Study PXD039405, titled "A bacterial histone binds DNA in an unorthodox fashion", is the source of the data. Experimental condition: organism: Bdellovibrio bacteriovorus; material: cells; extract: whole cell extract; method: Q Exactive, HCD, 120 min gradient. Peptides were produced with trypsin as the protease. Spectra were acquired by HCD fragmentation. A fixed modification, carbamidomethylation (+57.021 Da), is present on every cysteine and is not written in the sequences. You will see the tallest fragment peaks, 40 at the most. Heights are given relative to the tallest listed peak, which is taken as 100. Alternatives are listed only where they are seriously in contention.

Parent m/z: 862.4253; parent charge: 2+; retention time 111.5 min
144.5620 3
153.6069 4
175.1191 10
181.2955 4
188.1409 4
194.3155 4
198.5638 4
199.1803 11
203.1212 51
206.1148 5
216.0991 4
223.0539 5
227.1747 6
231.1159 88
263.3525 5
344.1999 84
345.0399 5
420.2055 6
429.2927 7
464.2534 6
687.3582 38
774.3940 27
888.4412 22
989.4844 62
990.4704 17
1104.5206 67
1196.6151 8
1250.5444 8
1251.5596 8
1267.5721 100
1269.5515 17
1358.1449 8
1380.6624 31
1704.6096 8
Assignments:
ion	m/z
y1	175.1191
y3	420.2055
y6	687.3582
y7	774.3940
y8	888.4412
y9	989.4844
y10	1104.5206
y11	1267.5721
y12	1380.6624
b2	231.1159
b3	344.1999
y11-17	1250.5444
a2	203.1212
internal LI-28	199.1803
internal TN	216.0991
internal LI	227.1747
Sequence: MVLIYDTNSPAVNMR 0.99
PTMs: none
Chemical formula: C74H122N20O23S2
Theoretical neutral mass: 1722.8433 Da
Backbone bonds with an ion: 10 of 14
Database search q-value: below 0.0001
Protein: Uncharacterized protein (B9G79_17195, A0A1Z3NCH7)
Taxon: Bdellovibrio bacteriovorus
Neutral mass: 1722.836 Da
Order not shown by the fragments: M1-V2, P10-V12, N13-M14